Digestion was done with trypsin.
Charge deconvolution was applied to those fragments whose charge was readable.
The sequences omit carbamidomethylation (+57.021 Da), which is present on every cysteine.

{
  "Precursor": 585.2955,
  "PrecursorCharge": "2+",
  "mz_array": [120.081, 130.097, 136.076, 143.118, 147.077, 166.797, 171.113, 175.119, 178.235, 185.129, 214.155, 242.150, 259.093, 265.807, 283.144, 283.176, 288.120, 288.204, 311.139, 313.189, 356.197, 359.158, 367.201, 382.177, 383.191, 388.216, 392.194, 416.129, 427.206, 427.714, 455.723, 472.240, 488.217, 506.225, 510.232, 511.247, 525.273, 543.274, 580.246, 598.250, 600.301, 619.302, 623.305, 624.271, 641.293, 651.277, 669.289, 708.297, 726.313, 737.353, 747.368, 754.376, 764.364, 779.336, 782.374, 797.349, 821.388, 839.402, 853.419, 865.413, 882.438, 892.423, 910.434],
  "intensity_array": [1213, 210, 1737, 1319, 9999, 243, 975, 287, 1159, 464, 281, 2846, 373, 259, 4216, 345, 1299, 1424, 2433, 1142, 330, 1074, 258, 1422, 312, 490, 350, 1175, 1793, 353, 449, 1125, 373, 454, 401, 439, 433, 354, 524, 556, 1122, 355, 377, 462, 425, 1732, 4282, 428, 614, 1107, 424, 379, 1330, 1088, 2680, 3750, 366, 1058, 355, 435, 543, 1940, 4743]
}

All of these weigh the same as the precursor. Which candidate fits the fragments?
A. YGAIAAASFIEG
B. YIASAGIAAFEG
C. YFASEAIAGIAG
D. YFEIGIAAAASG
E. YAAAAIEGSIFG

Best fit: C

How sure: confident
Ions assigned: 120.08 = immonium F, 136.08 = immonium Y, 143.12 = int. GI-CO, 147.08 = y_2+, 171.11 = int. GI, 185.13 = int. AI, 242.15 = y_3-H2O+, 283.14 = a_2+, 288.12 = int. ASE, 311.14 = b_2+, 313.19 = int. AIAG, 359.16 = int. ASEA, 382.18 = b_3+, 388.22 = y_5+, 580.25 = b_5-H2O+, 598.25 = b_5+, 641.29 = a_6+, 651.28 = b_6-H2O+, 669.29 = b_6+, 754.38 = a_7+, 764.36 = b_7-H2O+, 782.37 = b_7+, 853.42 = b_8+, 882.44 = a_9+, 892.42 = b_9-H2O+, 910.43 = b_9+